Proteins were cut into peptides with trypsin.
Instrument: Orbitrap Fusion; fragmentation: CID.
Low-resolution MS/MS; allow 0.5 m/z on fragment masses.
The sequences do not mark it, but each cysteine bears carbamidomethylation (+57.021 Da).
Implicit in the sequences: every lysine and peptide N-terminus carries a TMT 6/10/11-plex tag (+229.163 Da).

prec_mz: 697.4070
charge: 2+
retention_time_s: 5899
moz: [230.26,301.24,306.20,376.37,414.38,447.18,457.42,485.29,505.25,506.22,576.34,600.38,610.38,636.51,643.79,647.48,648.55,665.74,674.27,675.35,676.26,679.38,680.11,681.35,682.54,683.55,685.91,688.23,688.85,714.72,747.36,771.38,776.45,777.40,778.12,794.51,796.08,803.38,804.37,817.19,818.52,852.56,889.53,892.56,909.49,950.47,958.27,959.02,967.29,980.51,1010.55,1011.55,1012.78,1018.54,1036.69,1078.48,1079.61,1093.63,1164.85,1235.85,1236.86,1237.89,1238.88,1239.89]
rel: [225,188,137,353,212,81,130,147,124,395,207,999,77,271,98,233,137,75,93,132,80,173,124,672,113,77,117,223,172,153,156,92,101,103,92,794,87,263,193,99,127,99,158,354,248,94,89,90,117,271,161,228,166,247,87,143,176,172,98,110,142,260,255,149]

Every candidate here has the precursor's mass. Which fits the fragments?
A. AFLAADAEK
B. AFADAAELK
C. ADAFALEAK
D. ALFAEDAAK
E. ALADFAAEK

Best fit: E
Ion matches (b and y): 8 for A, 5 for B, 7 for C, 7 for D and 16 for E.

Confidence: very high
Explained peaks: b4 600.38, y5 794.51, y1 376.37, y7 980.51, y6 909.49, b8 1018.54, y4 647.48, b2 414.38, y3 576.34, b1 301.24, y8 1093.63, b7 889.53, b5 747.36, b3 485.29, a3 457.42, b6 818.52, y2 505.25, y5-H2O 776.45